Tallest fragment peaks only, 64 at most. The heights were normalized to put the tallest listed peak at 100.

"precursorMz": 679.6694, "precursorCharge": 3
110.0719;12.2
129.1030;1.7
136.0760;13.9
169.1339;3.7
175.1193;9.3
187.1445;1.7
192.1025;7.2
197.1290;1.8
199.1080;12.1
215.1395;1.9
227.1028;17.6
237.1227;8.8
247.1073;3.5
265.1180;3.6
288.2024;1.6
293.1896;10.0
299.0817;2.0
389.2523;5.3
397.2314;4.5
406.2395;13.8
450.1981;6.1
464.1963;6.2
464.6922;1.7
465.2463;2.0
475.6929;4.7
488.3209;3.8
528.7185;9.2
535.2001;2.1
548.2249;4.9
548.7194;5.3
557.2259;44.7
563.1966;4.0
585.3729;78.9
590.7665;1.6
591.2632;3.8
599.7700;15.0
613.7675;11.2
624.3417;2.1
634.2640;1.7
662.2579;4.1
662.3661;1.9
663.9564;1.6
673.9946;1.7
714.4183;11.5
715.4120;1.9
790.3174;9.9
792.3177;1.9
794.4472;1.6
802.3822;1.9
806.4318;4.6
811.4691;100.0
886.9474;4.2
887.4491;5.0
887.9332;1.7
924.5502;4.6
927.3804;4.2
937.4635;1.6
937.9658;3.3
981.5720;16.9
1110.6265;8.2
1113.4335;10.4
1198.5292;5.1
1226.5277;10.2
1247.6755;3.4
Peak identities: 110.0719 (immonium H); 136.0760 (immonium Y); 169.1339 (int. PV-CO); 175.1193 (y1); 187.1445 (int. TL-CO); 197.1290 (int. PV); 199.1080 (int. PE-CO); 215.1395 (int. TL); 227.1028 (int. PE); 237.1227 (a2); 247.1073 (b2-H2O); 265.1180 (b2); 288.2024 (y2); 293.1896 (y5(2+)); 389.2523 (y3); 397.2314 (y7-H2O(2+)); 406.2395 (y7(2+)); 464.1963 (b7(2+)); 488.3209 (y4); 528.7185 (b8(2+)); 548.2249 (b9-H2O(2+)); 548.7194 (b9-NH3(2+)); 557.2259 (b9(2+)); 585.3729 (y5); 613.7675 (b10(2+)); 624.3417 (y11(2+)); 673.9946 (prec-NH3(3+)); 714.4183 (y6); 790.3174 (b6); 794.4472 (y7-NH3); 811.4691 (y7); 886.9474 (y15(2+)); 887.4491 (y15(2+) 13C); 924.5502 (y8); 927.3804 (b7); 937.4635 (y16(2+)); 937.9658 (y16(2+) 13C); 981.5720 (y9); 1110.6265 (y10); 1113.4335 (b9); 1198.5292 (a10); 1226.5277 (b10); 1247.6755 (y11)
Ranked matches: {"YTC(cam)HVQ(deam)HEGLPEPVTLR": "99%"}
Modifications: carbamidomethylation on C3 and deamidation on Q6 | Formula: C89H137N25O28S | Theoretical neutral mass: 2035.9786 Da | Precursor mass error: +3.8 ppm | Matched intensity: 87% | Backbone bonds with an ion: 13 of 16 | Protein: HLA class I histocompatibility antigen, alpha chain E (HLA-E, P13747) | Taxon: Homo sapiens | Precursor neutral mass: 2035.986 Da | Order not shown by the fragments: C3-Q6

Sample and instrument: Material from Homo sapiens was analysed. Enzyme: trypsin. Spectra were acquired by HCD fragmentation.